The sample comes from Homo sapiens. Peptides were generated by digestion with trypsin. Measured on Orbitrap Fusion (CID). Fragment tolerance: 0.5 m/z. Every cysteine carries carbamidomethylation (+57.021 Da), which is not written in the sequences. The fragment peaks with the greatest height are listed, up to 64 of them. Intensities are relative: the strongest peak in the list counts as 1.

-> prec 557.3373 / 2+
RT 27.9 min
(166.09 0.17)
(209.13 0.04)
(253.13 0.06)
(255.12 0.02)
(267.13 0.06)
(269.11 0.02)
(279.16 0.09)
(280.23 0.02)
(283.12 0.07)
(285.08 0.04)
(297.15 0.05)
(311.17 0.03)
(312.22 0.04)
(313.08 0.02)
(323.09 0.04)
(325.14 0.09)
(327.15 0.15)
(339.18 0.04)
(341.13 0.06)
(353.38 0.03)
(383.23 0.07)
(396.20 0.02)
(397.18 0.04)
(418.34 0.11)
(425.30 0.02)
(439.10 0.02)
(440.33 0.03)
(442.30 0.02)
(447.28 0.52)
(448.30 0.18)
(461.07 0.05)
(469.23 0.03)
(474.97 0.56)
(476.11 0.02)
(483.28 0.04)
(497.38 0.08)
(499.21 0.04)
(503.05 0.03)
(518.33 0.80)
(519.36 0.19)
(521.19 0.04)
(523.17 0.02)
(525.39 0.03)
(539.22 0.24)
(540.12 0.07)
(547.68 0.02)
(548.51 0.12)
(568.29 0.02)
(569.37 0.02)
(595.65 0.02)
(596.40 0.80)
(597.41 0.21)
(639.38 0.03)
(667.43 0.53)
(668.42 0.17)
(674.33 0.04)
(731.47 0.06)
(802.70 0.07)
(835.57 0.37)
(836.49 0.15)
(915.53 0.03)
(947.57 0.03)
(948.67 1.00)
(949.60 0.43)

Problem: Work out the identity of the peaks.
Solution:
ion	m/z
y1	166.09
y2	279.16
y4	447.28
y5	518.33
y7	674.33
y8	731.47
y10	915.53
b3	312.22
b4	383.23
b5	440.33
b6	497.38
b7	596.40
b8	667.43
b10	835.57
b11	948.67
precursor-H2O(2+)	548.51
y4 M+1	448.30
y5 M+1	519.36
b7 M+1	597.41
b8 M+1	668.42
b10 M+1	836.49
b11 M+1	949.60

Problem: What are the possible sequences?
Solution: VVLAGGVAPALF
Certainty: high, 99%
Lower-ranked matches: -

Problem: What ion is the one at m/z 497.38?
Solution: Peak m/z 497.38 -> b6: the first 6 residues (VVLAGG), charge 1+.